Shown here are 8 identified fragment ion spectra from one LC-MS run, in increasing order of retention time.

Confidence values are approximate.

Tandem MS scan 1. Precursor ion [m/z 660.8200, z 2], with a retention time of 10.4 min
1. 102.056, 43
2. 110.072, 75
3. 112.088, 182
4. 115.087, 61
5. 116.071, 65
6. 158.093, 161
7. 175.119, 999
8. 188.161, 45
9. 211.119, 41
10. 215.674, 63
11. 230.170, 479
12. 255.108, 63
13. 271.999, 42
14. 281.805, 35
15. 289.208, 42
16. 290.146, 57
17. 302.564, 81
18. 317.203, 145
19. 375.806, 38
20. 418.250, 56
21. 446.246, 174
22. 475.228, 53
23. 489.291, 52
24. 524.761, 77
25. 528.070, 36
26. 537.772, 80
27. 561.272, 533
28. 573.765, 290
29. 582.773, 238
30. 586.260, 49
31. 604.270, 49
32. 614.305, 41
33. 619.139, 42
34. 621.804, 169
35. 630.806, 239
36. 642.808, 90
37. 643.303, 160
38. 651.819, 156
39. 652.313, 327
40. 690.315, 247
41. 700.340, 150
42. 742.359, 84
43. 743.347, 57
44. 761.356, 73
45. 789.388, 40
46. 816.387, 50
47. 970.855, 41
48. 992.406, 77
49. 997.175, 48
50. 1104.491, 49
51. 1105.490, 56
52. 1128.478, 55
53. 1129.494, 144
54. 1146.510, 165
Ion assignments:
imm E: 102.056
imm R-17: 112.088
y1-17: 158.093
y1: 175.119
intact tag: 230.170
a1: 289.208
y2: 290.146
b1: 317.203
a2: 418.250
b2: 446.246
b3: 561.272
b8^2+: 573.765
y5-17: 614.305
p-18^2+: 651.819
p-17^2+: 652.313
b4: 690.315
y6-18: 742.359
b5-18: 743.347
b5: 761.356
b8-17: 1129.494
Likeliest peptide: (tmt)-SEDEANRDR
Match probability: 99%
Formula: C48[13C]4H86N17[15N]O22

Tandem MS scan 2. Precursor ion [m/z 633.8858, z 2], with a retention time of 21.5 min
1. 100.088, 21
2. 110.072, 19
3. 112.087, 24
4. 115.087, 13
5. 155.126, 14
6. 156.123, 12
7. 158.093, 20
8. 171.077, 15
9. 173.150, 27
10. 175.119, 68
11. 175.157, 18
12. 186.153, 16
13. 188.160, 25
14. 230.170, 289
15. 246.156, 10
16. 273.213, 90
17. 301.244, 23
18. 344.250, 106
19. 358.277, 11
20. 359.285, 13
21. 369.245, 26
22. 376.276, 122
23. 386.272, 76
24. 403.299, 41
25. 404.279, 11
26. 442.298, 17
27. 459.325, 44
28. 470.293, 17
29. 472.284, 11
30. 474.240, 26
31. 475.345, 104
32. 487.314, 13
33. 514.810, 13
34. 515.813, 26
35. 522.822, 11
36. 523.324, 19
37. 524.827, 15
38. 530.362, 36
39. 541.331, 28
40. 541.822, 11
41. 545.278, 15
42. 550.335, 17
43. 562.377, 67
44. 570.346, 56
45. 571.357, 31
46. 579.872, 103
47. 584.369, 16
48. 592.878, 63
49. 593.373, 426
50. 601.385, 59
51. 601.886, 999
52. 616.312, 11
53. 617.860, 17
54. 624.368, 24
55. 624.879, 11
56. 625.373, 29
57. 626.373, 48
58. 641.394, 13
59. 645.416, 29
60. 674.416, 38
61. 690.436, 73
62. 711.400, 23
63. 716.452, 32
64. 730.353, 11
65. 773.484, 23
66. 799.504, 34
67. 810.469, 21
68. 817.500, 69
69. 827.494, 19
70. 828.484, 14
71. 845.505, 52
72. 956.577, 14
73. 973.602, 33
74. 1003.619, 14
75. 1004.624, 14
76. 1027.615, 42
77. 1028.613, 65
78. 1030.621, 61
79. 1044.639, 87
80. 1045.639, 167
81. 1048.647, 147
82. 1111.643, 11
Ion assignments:
imm R-17: 112.087
intact tag: 230.170
a1: 358.277
y1: 376.276
b1: 386.272
a2: 459.325
b2-17: 470.293
y2: 475.345
a3: 530.362
b3-17: 541.331
y3: 562.377
p-64^2+: 601.886
p-18^2+: 624.879
p-17^2+: 625.373
b4-64: 641.394
y4-64: 645.416
y5-64: 716.452
y6-64: 817.500
b6-64: 827.494
Likeliest peptide: (tmt)-RTAM(ox)SVK(tmt)
Match probability: 90%
Formula: C48[13C]8H101N13[15N]2O15S
Protein: Titin (Ttn, A2ASS6)
Protein's organism: Mus musculus

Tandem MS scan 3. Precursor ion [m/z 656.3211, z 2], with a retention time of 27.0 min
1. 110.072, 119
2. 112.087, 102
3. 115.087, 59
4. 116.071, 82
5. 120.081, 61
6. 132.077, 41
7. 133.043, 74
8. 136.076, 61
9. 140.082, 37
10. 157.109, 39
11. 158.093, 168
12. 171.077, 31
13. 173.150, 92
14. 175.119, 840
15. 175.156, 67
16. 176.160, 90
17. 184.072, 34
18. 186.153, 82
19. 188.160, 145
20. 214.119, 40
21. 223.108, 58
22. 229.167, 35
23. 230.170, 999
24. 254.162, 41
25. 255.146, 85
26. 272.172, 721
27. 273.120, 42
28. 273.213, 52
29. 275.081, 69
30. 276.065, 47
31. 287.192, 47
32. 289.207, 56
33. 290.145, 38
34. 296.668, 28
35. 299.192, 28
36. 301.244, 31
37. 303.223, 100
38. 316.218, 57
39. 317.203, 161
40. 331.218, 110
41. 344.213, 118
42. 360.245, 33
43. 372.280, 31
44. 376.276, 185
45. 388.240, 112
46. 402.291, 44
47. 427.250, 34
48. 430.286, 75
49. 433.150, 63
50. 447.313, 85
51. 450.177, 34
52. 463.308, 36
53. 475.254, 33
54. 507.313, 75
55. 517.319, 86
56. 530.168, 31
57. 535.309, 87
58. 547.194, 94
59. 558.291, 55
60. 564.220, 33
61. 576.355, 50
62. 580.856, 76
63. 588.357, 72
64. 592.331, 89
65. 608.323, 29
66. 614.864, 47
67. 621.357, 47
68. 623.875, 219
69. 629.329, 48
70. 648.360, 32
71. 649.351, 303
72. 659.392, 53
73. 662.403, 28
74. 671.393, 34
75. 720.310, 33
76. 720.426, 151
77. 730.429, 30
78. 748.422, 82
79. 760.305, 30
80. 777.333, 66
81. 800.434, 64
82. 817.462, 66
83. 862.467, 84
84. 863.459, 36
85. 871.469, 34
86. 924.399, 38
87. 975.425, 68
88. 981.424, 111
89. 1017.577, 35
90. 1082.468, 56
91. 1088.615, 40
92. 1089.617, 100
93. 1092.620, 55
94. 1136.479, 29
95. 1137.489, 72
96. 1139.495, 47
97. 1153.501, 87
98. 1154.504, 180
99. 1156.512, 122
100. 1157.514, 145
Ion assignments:
imm R-17: 112.087
imm F: 120.081
imm C(cam): 133.043
y1-18: 157.109
y1-17: 158.093
y1: 175.119
internal-GGV: 214.119
intact tag: 230.170
y2-17: 273.120
y2: 290.145
a1: 303.223
b1: 331.218
a2: 360.245
b2: 388.240
y3-17: 433.150
y3: 450.177
a3: 507.313
b3: 535.309
y4-17: 547.194
y4: 564.220
b4: 592.331
a5: 621.357
b5: 649.351
y6: 720.310
a6: 720.426
b6: 748.422
y7-17: 760.305
y7: 777.333
b7: 862.467
y8: 924.399
y9: 981.424
Likeliest peptide: (tmt)-TGFGGVNC(cam)DR
Match probability: 99%
Formula: C51[13C]4H87N16[15N]O18S
Protein: Laminin subunit alpha-2 (Lama2, Q60675)
Protein's organism: Mus musculus

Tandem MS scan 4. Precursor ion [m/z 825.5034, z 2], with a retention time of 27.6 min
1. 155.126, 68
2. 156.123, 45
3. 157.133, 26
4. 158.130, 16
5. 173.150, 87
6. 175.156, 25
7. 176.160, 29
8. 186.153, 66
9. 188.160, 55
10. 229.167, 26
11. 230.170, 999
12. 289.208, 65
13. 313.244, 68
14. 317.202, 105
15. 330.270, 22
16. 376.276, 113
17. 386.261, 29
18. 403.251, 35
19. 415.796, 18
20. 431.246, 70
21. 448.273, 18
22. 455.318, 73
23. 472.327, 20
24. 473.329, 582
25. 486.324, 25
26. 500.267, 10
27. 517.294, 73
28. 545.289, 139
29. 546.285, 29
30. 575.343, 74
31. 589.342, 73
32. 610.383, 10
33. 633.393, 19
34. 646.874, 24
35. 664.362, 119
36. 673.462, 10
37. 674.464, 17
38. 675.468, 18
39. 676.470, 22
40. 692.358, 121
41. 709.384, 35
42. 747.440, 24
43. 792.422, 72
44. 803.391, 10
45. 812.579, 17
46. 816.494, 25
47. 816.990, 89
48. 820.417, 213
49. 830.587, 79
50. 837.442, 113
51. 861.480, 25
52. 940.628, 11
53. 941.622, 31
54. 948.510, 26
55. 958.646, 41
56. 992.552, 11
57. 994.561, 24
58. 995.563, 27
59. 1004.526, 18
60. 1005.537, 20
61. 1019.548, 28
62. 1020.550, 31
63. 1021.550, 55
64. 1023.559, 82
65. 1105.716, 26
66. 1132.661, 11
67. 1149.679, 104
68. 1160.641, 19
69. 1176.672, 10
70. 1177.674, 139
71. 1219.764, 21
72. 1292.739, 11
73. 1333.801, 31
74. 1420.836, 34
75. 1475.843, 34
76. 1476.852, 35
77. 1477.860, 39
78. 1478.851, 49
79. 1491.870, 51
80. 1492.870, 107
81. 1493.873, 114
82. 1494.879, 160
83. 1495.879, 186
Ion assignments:
intact tag: 230.170
a1: 289.208
b1: 317.202
y1: 376.276
a2: 403.251
b2: 431.246
y2-18: 455.318
y2: 473.329
a3: 517.294
b3: 545.289
b6^2+: 589.342
y6^2+: 610.383
internal-FQK(tmt): 633.393
a4: 664.362
b4: 692.358
internal-NFQK(tmt): 747.440
a5: 792.422
b5-17: 803.391
y3-18: 812.579
p-18^2+: 816.494
p-17^2+: 816.990
b5: 820.417
y3: 830.587
y4-17: 941.622
y4: 958.646
y5: 1105.716
a6: 1149.679
b6-17: 1160.641
b6: 1177.674
y6: 1219.764
y7: 1333.801
Likeliest peptide: (tmt)-SNNFQK(tmt)PK(tmt)
Match probability: 99%
Formula: C66[13C]12H127N16[15N]3O19

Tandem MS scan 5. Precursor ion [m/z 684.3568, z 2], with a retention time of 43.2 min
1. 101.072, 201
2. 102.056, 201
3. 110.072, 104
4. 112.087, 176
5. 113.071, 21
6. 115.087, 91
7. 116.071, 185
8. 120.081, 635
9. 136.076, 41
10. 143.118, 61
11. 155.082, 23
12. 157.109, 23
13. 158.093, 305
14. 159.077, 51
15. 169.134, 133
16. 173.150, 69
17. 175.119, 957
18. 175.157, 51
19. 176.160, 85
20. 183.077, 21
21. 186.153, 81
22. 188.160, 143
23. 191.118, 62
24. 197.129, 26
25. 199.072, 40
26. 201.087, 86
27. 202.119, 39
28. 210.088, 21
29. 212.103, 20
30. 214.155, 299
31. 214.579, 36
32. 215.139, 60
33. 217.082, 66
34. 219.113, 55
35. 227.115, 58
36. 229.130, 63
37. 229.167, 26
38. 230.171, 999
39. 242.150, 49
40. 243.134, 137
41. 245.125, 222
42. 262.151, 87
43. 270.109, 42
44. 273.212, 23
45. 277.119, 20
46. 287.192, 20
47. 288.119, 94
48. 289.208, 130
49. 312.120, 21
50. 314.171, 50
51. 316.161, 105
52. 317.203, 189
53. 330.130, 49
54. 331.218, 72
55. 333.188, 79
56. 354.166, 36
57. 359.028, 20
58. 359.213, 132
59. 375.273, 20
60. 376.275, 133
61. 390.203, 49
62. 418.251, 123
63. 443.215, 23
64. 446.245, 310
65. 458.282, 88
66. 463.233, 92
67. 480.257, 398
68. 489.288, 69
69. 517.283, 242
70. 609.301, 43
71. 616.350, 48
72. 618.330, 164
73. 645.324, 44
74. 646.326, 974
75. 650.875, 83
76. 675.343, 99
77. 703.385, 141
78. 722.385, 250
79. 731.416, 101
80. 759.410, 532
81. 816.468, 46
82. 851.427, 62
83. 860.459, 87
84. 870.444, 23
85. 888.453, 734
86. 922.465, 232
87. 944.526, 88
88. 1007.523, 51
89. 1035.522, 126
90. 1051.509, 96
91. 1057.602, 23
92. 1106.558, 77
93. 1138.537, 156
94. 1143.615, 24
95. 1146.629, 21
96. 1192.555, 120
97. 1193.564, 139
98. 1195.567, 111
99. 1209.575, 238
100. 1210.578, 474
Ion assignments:
imm E: 102.056
imm R-17: 112.087
imm F: 120.081
y1-18: 157.109
y1-17: 158.093
internal-AS: 159.077
y1: 175.119
internal-EA-18: 183.077
internal-FA-28: 191.118
internal-EA: 201.087
internal-EL-28: 215.139
internal-FA: 219.113
intact tag: 230.171
internal-EL: 243.134
y2-17: 245.125
y2: 262.151
internal-EF: 277.119
a1: 289.208
internal-EAE-18: 312.120
internal-AEL: 314.171
y3-17: 316.161
b1: 317.203
internal-EAE: 330.130
y3: 333.188
internal-LEF: 390.203
a2: 418.251
internal-EAEL: 443.215
b2: 446.245
y4-17: 463.233
y4: 480.257
a3: 489.288
b3: 517.283
y5: 609.301
a4: 618.330
b4: 646.326
p-18^2+: 675.343
y6: 722.385
a5: 731.416
b5: 759.410
y7: 851.427
a6: 860.459
b6-18: 870.444
b6: 888.453
y8: 922.465
a7: 1007.523
b7: 1035.522
y9: 1051.509
b8: 1106.558
Likeliest peptide: (tmt)-SEAELEFASR
Match probability: 99%
Formula: C56[13C]4H95N14[15N]O21

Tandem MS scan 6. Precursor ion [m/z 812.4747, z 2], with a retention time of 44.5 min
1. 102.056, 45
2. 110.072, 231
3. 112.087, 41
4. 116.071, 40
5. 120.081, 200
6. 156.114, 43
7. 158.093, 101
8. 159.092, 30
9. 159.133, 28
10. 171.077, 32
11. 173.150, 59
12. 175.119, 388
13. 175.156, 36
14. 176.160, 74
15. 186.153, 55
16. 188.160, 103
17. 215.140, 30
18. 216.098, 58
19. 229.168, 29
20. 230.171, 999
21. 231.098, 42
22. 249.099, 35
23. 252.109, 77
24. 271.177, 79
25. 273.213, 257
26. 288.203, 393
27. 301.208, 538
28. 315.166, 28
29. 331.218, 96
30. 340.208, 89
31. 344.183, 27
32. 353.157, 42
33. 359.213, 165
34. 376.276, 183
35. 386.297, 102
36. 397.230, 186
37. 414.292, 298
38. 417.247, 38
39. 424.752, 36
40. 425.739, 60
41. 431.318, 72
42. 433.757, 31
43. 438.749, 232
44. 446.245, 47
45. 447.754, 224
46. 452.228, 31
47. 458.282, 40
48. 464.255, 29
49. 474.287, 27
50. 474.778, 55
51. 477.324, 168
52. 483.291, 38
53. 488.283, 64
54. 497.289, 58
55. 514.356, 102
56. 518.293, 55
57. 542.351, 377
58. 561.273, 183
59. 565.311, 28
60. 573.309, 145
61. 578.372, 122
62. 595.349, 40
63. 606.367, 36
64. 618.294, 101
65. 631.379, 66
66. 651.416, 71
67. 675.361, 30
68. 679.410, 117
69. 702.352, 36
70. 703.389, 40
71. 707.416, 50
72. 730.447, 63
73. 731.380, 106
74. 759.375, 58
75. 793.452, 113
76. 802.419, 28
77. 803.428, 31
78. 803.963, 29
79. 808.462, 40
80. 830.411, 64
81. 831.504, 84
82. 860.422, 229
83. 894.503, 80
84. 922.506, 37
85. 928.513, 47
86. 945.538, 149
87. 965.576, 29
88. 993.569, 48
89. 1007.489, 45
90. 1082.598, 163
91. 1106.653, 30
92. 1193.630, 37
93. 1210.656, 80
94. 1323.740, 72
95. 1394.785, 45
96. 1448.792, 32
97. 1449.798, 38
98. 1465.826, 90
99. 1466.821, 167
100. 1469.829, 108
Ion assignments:
imm E: 102.056
imm H: 110.072
imm R-17: 112.087
y1-17: 158.093
y1: 175.119
internal-LT: 215.140
internal-NT: 216.098
intact tag: 230.171
internal-TE: 231.098
internal-HN: 252.109
y2-17: 271.177
a1: 273.213
y2: 288.203
b1: 301.208
internal-NTV: 315.166
internal-LTE: 344.183
internal-HNT: 353.157
a2: 386.297
b2: 414.292
y3: 417.247
b6-18^2+: 438.749
b6^2+: 447.754
internal-HNTV: 452.228
b7-18^2+: 488.283
b7^2+: 497.289
a3: 514.356
y4: 518.293
b3: 542.351
b9-18^2+: 595.349
y5: 631.379
a4: 651.416
b4: 679.410
y6: 730.447
b5: 793.452
p-17^2+: 803.963
b6: 894.503
y8-17: 928.513
y8: 945.538
a7: 965.576
b7: 993.569
y9: 1082.598
b8: 1106.653
y10-17: 1193.630
y10: 1210.656
y11: 1323.740
Likeliest peptide: (tmt)-ALQHNTVLTELR
Match probability: 99%
Formula: C68[13C]4H123N20[15N]O21
Protein: Leiomodin-2 (Lmod2, Q3UHZ5)
Protein's organism: Mus musculus
Likely also present: (tmt)-EVDEGAWETK(tmt)/2 at m/z 811.43, with y1 376.276, b2 458.282, y2 477.324, b3 573.309, y3 606.367, b4 702.352, b5 759.375, b6 830.411

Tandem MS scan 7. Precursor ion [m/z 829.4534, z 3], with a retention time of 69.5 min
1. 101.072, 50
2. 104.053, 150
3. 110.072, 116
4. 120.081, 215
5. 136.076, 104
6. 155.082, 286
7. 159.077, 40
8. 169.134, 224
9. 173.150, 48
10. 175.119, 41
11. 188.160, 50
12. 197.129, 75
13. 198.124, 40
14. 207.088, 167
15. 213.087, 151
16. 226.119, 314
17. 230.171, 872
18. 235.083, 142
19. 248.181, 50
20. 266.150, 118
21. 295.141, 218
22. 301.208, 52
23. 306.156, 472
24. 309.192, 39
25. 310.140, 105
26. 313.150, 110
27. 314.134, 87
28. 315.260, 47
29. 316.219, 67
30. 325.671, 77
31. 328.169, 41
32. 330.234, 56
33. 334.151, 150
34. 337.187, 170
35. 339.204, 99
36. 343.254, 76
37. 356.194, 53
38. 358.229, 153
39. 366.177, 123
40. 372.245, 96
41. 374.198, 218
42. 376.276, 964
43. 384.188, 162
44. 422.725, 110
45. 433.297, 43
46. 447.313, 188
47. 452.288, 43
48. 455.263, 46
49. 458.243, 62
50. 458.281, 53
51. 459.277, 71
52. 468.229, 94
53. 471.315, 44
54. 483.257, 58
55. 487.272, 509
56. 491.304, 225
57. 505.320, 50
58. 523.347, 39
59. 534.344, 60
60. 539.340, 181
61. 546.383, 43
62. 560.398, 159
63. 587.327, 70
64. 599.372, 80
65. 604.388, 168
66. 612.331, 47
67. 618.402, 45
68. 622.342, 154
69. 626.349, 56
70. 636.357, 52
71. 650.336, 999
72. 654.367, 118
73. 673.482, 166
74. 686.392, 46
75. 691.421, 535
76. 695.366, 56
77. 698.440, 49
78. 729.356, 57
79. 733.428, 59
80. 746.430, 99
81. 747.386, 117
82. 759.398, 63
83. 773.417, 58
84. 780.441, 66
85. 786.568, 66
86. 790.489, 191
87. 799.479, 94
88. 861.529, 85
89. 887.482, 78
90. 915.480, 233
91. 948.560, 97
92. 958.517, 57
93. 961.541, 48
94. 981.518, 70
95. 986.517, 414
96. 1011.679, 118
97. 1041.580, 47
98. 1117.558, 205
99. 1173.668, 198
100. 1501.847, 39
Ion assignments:
imm Q: 101.072
imm M: 104.053
imm Y: 136.076
internal-PG: 155.082
internal-AS: 159.077
internal-PV-28: 169.134
internal-PV: 197.129
internal-PGA: 226.119
intact tag: 230.171
internal-PPA: 266.150
internal-PGAS: 313.150
internal-MPV: 328.169
a1: 330.234
internal-PPAA: 337.187
b1: 358.229
y1: 376.276
internal-PGASA: 384.188
a2: 459.277
internal-PPAAM: 468.229
internal-PGASAV: 483.257
b2: 487.272
y2: 491.304
y3: 604.388
a3: 622.342
b3: 650.336
y4: 691.421
b4: 747.386
y5: 790.489
y6: 861.529
a6: 887.482
b6: 915.480
y7: 948.560
a7: 958.517
b7: 986.517
b8: 1117.558
y10: 1173.668
Likeliest peptide: (tmt)-QEYPPAAMPVPGASAVSLDK(tmt)
Match probability: 99%
Formula: C106[13C]8H182N24[15N]2O33S
Protein: Cardiomyopathy-associated protein 5 (Cmya5, Q70KF4)
Protein's organism: Mus musculus
Likely also present: (tmt)-AAVQVLDDIEK(tmt)/2 at m/z 829.99, with b2 372.245, b3 471.315, y2 505.320, b4 599.372, y3 618.402, b5 698.440, y4 733.428, y6 961.541, b8 1041.580

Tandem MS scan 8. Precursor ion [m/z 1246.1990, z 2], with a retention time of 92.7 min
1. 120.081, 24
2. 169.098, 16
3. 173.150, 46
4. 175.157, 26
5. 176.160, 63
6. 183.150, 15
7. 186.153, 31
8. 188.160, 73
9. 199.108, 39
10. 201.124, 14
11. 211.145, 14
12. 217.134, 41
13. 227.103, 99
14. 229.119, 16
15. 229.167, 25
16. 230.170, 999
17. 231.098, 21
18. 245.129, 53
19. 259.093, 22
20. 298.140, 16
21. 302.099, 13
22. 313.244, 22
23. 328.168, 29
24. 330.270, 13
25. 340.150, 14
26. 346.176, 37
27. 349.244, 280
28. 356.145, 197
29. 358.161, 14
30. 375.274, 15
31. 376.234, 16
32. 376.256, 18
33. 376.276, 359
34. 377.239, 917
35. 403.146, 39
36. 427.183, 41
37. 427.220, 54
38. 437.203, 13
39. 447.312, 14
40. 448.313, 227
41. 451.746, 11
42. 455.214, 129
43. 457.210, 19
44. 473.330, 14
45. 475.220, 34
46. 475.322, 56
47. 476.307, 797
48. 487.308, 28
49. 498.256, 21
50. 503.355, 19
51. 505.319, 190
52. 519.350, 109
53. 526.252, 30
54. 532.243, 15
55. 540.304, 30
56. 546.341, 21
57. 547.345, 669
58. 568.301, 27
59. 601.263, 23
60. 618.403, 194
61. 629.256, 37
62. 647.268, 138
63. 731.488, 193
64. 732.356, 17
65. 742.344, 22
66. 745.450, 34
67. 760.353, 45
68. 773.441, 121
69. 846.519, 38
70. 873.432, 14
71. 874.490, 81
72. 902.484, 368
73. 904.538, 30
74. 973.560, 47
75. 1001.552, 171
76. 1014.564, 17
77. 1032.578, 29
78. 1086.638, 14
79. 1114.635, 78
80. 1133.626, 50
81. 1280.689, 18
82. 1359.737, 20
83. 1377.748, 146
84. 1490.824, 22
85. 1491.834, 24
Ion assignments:
imm F: 120.081
internal-AP: 169.098
internal-LP-28: 183.150
internal-PE-28: 199.108
internal-EV-28: 201.124
internal-LP: 211.145
internal-PF-28: 217.134
internal-PE: 227.103
internal-EV: 229.119
intact tag: 230.170
internal-TE: 231.098
internal-PF: 245.129
internal-EE: 259.093
internal-APE: 298.140
internal-EGD: 302.099
internal-PFT-18: 328.168
internal-EEV-18: 340.150
internal-PFT: 346.176
a1: 349.244
internal-PEE: 356.145
internal-EEV: 358.161
y1: 376.276
b1: 377.239
internal-TEGD: 403.146
internal-APEE: 427.183
a2: 448.313
internal-PEEV: 455.214
internal-PFTE: 475.220
b2: 476.307
y2-18: 487.308
y2: 505.319
a3: 519.350
internal-PFTEG: 532.243
b3: 547.345
internal-PEEVL: 568.301
y3: 618.403
internal-PFTEGD: 647.268
y4: 731.488
a5: 745.450
b5: 773.441
y5: 846.519
a6: 874.490
b6: 902.484
a7: 973.560
b7: 1001.552
y7-18: 1014.564
y7: 1032.578
a8: 1086.638
b8: 1114.635
y8: 1133.626
y9: 1280.689
y10-18: 1359.737
y10: 1377.748
y11: 1490.824
y11 isotope: 1491.834
Likeliest peptide: (tmt)-FVAPEEVLPFTEGDILEK(tmt)
Match probability: 99%
Formula: C111[13C]8H185N21[15N]2O34
Protein: Translation initiation factor eIF2B subunit beta (Eif2b2, Q99LD9)
Protein's organism: Mus musculus

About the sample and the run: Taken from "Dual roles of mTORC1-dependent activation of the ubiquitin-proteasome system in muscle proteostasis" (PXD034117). The material is from Mus musculus. Sample details: material: skeletal muscle. Proteins were proteolysed with trypsin. The measurements were made on Q Exactive HF.